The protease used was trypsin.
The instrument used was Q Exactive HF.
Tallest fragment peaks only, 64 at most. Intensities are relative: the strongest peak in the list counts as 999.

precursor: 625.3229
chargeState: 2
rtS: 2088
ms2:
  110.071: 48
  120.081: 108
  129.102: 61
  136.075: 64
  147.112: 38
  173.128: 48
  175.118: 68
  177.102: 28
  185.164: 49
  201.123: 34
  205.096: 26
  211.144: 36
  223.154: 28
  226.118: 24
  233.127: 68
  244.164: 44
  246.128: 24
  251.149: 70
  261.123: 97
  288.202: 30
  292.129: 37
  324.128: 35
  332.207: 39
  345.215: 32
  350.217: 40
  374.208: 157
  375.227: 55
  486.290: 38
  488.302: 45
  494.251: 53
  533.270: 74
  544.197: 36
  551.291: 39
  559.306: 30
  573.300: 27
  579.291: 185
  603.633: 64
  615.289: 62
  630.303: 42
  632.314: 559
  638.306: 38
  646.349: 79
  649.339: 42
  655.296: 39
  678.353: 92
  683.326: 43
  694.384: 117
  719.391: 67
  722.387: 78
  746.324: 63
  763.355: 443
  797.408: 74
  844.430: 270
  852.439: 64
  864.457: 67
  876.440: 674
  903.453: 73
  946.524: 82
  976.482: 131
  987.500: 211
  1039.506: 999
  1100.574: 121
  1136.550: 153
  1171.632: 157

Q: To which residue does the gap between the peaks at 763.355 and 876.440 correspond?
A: The gap is 113.085, which matches leucine or isoleucine (L/I), residue mass 113.084.

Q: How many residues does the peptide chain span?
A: It has 10 residues.

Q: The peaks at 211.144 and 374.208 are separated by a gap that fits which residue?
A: Gap of 163.064 observed, consistent with residue mass 163.063 for tyrosine (Y).

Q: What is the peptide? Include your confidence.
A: IPYLMPMTQR
Match confidence: 0.99

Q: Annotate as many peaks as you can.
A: 175.118: y1, 632.314: y5, 763.355: y6, 876.440: y7, 1039.506: y8, 1136.550: y9, 211.144: b2, 374.208: b3, 615.289: y5-NH3, 746.324: y6-NH3, 233.127: internal PY-CO, 261.123: internal PY, 136.075: immonium Y